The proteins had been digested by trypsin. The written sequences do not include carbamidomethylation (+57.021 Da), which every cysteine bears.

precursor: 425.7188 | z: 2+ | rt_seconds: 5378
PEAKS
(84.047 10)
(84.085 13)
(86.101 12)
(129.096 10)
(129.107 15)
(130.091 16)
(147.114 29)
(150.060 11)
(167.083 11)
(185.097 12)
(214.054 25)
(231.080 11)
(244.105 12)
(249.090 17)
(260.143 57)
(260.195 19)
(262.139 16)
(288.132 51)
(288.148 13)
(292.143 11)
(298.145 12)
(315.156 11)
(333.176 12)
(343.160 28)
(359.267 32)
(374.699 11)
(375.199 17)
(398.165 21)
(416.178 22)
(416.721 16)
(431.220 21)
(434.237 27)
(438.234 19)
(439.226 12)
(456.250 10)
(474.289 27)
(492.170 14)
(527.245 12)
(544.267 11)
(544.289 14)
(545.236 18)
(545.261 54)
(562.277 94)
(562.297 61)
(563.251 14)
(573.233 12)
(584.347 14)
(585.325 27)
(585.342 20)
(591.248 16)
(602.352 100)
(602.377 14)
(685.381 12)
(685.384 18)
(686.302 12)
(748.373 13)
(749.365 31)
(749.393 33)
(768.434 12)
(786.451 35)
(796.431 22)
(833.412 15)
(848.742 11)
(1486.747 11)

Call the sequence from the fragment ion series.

The 2+ precursor at m/z 425.7188 corresponds to a neutral mass of 849.423 Da.

In the y series, reading runs from the C-terminus and begins at water plus a proton (19.018):
y1 147.114: +128.096 = K
y2 260.195: +113.081 = L/I
y3 359.267: +99.072 = V
y4 474.289: +115.022 = D
y5 602.352: +128.063 = Q
y6 749.393: +147.041 = M(+15.99)
The whole peptide (MH+) lies 101.04 above the last y ion, matching T

From a start of one proton (1.007), the b ions read from the N-terminal end:
b2 249.090: +248.083 = tentatively M(+15.99) + T, order unknown
b4 492.170: +243.080 = tentatively D + Q, or E + N, order unknown
b5 591.248: +99.078 = V
Whole peptide (MH+, less water) minus the last b ion: 241.17 = tentatively K + L/I, order unknown

We match the spectrum to TM[Oxidation]QDVLK, calculated mass 849.427 Da. The ladders do not distinguish L from I.

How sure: 99%
Assignments: {"147.11": "y1+", "231.08": "b2-H2O+", "249.09": "b2+", "260.20": "y2+", "343.16": "internal QDV", "359.27": "y3+", "375.20": "y6++", "416.72": "prec-H2O++", "456.25": "internal QDVL", "474.29": "y4+", "492.17": "b4+", "527.25": "b5-CH4SO+", "563.25": "a5+", "573.23": "b5-H2O+", "584.35": "y5-H2O+", "585.33": "y5-NH3+", "591.25": "b5+", "602.35": "y5+", "749.39": "y6+"}